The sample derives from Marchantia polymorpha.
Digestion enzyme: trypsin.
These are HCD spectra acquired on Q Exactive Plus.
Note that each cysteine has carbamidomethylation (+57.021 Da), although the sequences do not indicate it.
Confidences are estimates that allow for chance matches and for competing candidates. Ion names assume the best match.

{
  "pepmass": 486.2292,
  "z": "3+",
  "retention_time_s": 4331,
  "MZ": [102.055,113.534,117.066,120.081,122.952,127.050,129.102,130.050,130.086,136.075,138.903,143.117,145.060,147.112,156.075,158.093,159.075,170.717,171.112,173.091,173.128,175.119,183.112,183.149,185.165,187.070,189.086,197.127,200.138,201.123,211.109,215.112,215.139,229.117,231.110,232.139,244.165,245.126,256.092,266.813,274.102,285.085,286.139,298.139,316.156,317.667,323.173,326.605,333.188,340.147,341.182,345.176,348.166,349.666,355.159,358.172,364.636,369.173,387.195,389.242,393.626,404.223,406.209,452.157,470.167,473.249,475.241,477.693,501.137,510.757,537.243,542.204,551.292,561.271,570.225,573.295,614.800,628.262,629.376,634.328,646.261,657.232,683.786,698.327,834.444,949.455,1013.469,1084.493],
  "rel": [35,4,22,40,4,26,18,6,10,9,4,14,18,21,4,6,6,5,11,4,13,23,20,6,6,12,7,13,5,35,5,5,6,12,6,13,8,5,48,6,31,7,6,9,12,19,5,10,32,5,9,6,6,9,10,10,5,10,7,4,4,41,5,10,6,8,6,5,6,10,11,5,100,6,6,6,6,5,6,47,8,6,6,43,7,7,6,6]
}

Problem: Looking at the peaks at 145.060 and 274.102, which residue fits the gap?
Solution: A residue mass of 129.043, that of glutamate (E), matches the observed gap of 129.042.

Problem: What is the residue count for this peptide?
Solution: Residue count: 14.

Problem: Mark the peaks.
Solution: {"y1": 175.119, "y2": 232.139, "y3": 333.188, "y4": 404.223, "y5": 551.292, "y6": 698.327, "y6^2+": 349.666, "y7^2+": 406.209, "y9": 1013.469, "b2": 145.060, "b3": 274.102, "b7": 646.261, "y1-17": 158.093, "y2-17": 215.112, "y4-17": 387.195, "y6-64": 634.328, "y6-64^2+": 317.667, "y8-64": 834.444, "b2-18": 127.050, "b3-18": 256.092, "b4-18": 355.159, "a2": 117.066, "int. VA-28": 143.117, "int. TG": 159.075, "int. VA": 171.112, "int. AT": 173.091, "int. SI-28": 173.128, "int. SI-18": 183.112, "int. AD": 187.070, "int. SI": 201.123, "int. EV-18": 211.109, "int. EV": 229.117, "int. VAD": 286.139, "immonium E": 102.055, "immonium F": 120.081}

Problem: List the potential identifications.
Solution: GSEVADSIM[Oxidation]FATGR
ID confidence: 0.99

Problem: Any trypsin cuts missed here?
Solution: No site was missed.